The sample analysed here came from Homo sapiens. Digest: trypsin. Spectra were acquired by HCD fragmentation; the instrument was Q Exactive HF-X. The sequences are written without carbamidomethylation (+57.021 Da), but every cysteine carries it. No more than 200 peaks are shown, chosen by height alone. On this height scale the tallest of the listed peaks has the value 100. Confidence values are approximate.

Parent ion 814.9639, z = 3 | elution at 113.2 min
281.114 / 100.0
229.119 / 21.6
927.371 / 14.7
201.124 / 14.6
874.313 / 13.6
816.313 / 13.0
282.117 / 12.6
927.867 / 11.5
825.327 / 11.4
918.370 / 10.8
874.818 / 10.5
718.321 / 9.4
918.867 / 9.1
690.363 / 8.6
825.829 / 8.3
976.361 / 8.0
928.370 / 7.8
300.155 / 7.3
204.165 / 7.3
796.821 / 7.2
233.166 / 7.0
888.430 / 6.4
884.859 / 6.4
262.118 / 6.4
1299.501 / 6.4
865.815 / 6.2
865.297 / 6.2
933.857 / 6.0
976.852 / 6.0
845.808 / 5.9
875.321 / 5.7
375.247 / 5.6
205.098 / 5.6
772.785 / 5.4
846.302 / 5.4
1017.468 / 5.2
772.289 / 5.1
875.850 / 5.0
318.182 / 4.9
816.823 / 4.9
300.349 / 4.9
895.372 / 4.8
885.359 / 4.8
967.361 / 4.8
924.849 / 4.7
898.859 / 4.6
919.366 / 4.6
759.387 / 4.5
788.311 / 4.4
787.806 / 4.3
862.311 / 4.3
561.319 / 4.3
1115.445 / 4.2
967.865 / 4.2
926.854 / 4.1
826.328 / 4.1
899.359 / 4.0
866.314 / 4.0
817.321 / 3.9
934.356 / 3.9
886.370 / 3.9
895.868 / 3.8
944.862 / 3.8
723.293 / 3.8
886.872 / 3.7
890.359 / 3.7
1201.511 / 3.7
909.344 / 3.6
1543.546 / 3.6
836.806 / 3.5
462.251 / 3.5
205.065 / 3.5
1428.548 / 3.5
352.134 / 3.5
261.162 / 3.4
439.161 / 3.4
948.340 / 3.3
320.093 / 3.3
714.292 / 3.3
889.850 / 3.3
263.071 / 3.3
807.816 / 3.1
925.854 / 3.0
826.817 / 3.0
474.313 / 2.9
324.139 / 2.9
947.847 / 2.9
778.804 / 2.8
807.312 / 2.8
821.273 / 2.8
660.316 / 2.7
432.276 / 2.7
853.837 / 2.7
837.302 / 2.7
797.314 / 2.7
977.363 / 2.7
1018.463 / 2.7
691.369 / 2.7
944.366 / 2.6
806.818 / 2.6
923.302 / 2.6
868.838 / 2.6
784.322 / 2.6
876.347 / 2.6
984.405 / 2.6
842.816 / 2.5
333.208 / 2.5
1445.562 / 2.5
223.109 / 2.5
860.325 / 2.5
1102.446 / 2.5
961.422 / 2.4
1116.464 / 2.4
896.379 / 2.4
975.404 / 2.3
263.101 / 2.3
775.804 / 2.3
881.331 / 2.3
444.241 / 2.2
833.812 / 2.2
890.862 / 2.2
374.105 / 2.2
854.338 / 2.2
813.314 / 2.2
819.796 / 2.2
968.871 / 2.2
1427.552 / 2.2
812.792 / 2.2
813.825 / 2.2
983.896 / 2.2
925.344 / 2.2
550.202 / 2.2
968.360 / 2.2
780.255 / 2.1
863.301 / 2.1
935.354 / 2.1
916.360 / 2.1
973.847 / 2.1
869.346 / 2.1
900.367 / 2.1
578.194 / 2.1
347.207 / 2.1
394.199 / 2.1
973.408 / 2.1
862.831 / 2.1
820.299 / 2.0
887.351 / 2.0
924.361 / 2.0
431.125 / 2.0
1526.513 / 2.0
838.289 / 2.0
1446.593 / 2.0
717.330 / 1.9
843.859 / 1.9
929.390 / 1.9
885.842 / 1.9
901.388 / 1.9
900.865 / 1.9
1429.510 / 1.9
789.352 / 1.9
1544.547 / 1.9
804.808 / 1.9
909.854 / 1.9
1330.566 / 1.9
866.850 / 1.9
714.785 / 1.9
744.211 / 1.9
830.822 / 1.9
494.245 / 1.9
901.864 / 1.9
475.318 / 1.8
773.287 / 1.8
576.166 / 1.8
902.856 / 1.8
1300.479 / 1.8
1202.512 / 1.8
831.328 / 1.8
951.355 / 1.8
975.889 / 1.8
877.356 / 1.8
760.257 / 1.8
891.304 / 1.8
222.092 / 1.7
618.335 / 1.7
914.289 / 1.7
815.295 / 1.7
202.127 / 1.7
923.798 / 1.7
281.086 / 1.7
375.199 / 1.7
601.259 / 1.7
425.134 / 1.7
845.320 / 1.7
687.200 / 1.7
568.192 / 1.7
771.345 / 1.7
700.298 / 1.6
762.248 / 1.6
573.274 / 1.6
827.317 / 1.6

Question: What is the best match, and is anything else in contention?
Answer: VEAK[Label:2H(4)]EES[Phospho]EES[Phospho]DEDM[Oxidation]GFGLFD
Confidence in the match: confident, 99%
Close rivals: none found

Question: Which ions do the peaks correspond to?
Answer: 281.114 y2 | 394.199 y3 | 229.119 b2 | 300.155 b3 | 432.276 b4 | 561.319 b5 | 690.363 b6 | 1115.445 b9 | 1526.513 b12 | 821.273 b13(2+) | 923.302 b15(2+) | 263.101 y2-H2O | 759.387 b7-H3PO4 | 888.430 b8-H3PO4 | 1017.468 b9-H3PO4 | 1299.501 b11-H3PO4 | 1428.548 b12-H3PO4 | 772.289 b13-H3PO4(2+) | 845.808 b14-H3PO4(2+) | 874.313 b15-H3PO4(2+) | 914.289 b15-H2O(2+) | 947.847 b16-H3PO4(2+) | 976.361 b17-H3PO4(2+) | 201.124 a2 | 204.165 int(AK[Label:2H(4)]) | 205.065 int(M[Oxidation]G) | 205.098 int(GF) | 233.166 int(LF-CO) | 261.162 int(LF) | 262.118 int(GFG) | 263.071 int(DM[Oxidation]) | 318.182 int(FGL) | 320.093 int(DM[Oxidation]G) | 333.208 int(EAK[Label:2H(4)]) | 352.134 int(M[Oxidation]GF) | 462.251 int(EAK[Label:2H(4)]E) | 202.127 a2+i | 282.117 y2+i | 691.369 b6+i | 772.785 b13-H3PO4(2+)+i | 773.287 b13-H3PO4(2+)+2i | 874.818 b15-H3PO4(2+)+i | 875.321 b15-H3PO4(2+)+2i | 923.798 b15(2+)+i | 1018.463 b9-H3PO4+i

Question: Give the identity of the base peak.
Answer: m/z 281.114 is labelled y2, which refers to the last 2 residues (FD), charge 1+.

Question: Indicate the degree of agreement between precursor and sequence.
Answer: The computed m/z is 814.9634; the error is therefore +0.6 ppm.

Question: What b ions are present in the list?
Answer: b2, b3, b4, b5, b6, b9, b12, b13 and b15.

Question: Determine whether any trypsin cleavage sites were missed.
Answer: No.